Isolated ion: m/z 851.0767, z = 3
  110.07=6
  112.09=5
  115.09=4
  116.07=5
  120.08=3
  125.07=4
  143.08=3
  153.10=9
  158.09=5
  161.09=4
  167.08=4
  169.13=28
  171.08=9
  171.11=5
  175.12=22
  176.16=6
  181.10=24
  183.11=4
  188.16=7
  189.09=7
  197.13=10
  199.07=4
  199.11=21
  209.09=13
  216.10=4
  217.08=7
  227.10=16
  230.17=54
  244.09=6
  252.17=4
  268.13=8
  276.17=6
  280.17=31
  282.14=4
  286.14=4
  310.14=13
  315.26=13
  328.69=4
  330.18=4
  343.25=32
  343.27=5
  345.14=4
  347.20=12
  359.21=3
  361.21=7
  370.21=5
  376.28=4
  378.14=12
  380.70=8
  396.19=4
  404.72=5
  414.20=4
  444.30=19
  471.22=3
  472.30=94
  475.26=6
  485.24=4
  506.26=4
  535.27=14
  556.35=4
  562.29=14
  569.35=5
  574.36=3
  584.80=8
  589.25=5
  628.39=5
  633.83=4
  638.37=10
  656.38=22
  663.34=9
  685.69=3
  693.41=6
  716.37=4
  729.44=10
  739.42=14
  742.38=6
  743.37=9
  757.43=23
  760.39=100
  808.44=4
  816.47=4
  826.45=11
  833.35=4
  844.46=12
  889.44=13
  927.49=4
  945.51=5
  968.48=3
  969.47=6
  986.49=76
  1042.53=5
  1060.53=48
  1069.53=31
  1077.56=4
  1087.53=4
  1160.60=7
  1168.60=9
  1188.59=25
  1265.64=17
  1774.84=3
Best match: (+229.16)-LEPSTSTDQPVT(+79.97)PEPTSQATR (confidence 99%)
Formula: C101[13C]4H173N27[15N]O43P
Calculated monoisotopic mass: 2550.2053 Da
Precursor error: +1.1 ppm
Precursor neutral mass: 2550.208 Da
Order not fixed by the main ion series: P10-T12
Interpreted peaks: imm. R-NH3 (112.09) | y1-NH3 (158.09) | int ST-CO (161.09) | int PV-CO (169.13) | int ST-H2O (171.08) | int PT-CO (171.11) | y1 (175.12) | int PT-H2O (181.10) | int ST (189.09) | int PV (197.13) | int TD-H2O (199.07) | int PT (199.11) | int EP-H2O (209.09) | int SQ (216.10) | int TD (217.08) | int EP (227.10) | tag ion (230.17) | int DQ (244.09) | int PST-H2O (268.13) | y2 (276.17) | int PST (286.14) | a1 (315.26) | y3-NH3 (330.18) | b1 (343.25) | int TDQ (345.14) | y3 (347.20) | int PVT(+79.97) (378.14) | y7^2 (380.70) | int PTSQ (414.20) | a2 (444.30) | b2 (472.30) | y4 (475.26) | y10-H3PO4^2 (535.27) | y5 (562.29) | b3 (569.35) | y11-H3PO4^2 (584.80) | int PSTSTD (589.25) | a4 (628.39) | b4-H2O (638.37) | b4 (656.38) | y6 (663.34) | a5 (729.44) | b5-H2O (739.42) | y7-H2O (742.38) | y7-NH3 (743.37) | b5 (757.43) | y7 (760.39) | a6 (816.47) | b6-H2O (826.45) | b6 (844.46) | y8 (889.44) | b7-H2O (927.49) | b7 (945.51) | y9-H2O (968.48) | y9-NH3 (969.47) | y9 (986.49) | b8-H2O (1042.53) | b8 (1060.53) | y10-H3PO4 (1069.53) | a9 (1160.60) | y11-H3PO4 (1168.60) | b9 (1188.59) | y12-H3PO4 (1265.64)

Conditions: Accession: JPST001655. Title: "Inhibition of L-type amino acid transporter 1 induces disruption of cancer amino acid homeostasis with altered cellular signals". Sampled organism(s): Homo sapiens. Conditions of this sample: material: biliary tract cancer cells; strain: KKU-100; time: 30 min; extract: Fe(III)-IMAC phosphopeptide enrichment. Proteolysis was carried out with trypsin. Tandem mass spectra were obtained on Q Exactive.